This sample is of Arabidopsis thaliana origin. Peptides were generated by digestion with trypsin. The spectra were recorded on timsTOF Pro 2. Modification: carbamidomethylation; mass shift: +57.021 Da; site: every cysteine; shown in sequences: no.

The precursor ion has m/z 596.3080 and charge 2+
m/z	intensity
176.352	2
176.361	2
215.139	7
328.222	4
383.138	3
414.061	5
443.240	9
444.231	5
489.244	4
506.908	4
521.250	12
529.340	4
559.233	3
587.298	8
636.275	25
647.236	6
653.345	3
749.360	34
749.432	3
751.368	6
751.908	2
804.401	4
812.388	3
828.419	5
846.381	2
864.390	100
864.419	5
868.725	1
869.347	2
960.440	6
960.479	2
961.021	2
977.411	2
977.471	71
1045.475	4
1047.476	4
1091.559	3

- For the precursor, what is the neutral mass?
  Neutral mass: 1190.601 Da; formula: (m/z − 1.00728) × 2.

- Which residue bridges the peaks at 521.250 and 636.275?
  Taking the difference yields 115.025, in agreement with aspartate (D), residue mass 115.027.

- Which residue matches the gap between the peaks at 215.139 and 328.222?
  They sit 113.083 apart, and that matches leucine or isoleucine (L/I) (residue mass 113.084).

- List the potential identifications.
  TLLDIDNTRM, probability 99%

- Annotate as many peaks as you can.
  y4 521.250
y5 636.275
y6 749.360
y7 864.390
y8 977.471
y8^2 489.244
b2 215.139
b3 328.222
y7-H2O 846.381
y8-NH3 960.440
b6-H2O 653.345
prec-H2O^2 587.298

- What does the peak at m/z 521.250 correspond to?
  m/z 521.250 is identified as y4, representing the last 4 residues (NTRM), charge 1+.